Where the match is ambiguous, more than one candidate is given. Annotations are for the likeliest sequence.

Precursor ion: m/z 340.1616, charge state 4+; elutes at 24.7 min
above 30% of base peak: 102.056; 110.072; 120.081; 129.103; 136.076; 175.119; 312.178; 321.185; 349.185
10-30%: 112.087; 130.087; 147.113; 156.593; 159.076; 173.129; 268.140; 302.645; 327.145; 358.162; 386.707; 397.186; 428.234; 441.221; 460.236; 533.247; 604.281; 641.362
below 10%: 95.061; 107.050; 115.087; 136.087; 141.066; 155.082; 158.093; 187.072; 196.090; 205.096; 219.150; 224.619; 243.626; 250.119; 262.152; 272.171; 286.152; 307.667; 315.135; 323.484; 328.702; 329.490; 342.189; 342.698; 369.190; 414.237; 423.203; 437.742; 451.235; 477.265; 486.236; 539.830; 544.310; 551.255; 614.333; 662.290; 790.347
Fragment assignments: 175.12 is y1 +R | 312.18 is y2 +H | 156.59 is y2(2+) | 441.22 is y3 +E | 604.28 is y4 +Y | 302.65 is y4(2+) | 790.35 is y6 +GE | 342.19 is b3 +GQR | 358.16 is y5-18(2+) | 551.26 is b5-17 | 158.09 is a2 | 102.06 is E immonium | 110.07 is H immonium | 112.09 is R-17 immonium | 136.08 is Y immonium
Possible identities:
1) GQREPGEYEHR [0.99]
Modifications: none
Precursor mass error: +0.2 ppm
Intensity explained: 42%
Bond coverage: 6 of 10
Neutral mass: 1356.617 Da

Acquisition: Biological source: Mus musculus. Experimental condition: strain: F9; tumor type: teratocarcinoma; extract: membrane-enriched fraction. Peptides were generated by digestion with trypsin. Acquired on Q Exactive with HCD.